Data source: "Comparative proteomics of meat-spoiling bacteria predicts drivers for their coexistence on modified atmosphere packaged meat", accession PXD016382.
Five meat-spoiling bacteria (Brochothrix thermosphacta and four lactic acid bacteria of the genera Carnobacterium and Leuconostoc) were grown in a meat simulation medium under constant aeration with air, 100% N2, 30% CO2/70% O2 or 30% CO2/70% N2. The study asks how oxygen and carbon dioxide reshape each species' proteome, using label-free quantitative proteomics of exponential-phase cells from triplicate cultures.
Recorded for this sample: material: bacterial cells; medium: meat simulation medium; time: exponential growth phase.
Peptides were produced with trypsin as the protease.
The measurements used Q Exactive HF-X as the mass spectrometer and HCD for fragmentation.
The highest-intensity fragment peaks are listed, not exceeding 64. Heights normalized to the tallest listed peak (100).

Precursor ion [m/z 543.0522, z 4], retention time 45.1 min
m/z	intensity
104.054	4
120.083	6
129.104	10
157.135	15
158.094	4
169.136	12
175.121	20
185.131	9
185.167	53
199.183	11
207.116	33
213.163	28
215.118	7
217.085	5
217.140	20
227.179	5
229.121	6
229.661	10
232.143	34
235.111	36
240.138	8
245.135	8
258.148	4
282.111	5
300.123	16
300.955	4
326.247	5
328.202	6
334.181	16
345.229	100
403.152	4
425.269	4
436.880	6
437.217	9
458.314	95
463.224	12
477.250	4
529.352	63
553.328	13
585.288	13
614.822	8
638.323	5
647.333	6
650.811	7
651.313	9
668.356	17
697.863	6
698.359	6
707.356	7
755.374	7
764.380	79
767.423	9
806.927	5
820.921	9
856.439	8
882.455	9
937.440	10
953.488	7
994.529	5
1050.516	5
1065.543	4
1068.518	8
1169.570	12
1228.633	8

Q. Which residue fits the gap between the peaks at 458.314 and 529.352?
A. The gap is 71.038, which matches alanine (A), residue mass 71.037.

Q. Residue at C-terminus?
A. Arginine (R)

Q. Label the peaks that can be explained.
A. imm(F) = 120.08; int. LA-CO = 157.14; y1-NH3 = 158.09; y1 = 175.12; int. LA = 185.13; int. II-CO = 199.18; a2 = 207.12; y2-NH3 = 215.12; int. II = 227.18; int. VE = 229.12; y4^2 = 229.66; y2 = 232.14; b2 = 235.11; int. EK-H2O = 240.14; int. EK = 258.15; int. PSD-H2O = 282.11; int. PSD = 300.12; y3-NH3 = 328.20; b3 = 334.18; y3 = 345.23; y4 = 458.31; b4 = 463.22; y5 = 529.35; b11^2 = 614.82; int. PKPEDA = 638.32; y13-H2O^2 = 668.36; b13-H2O^2 = 697.86; b13-NH3^2 = 698.36; b14-H2O^2 = 755.37; b14^2 = 764.38; b15^2 = 820.92; b16^2 = 856.44; b11 = 1228.63

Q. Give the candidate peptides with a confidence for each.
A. SFVEKPKPEDAPSDLAIIGR - firm

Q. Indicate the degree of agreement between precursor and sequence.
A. The expected m/z is 543.0442, making the error +14.7 ppm.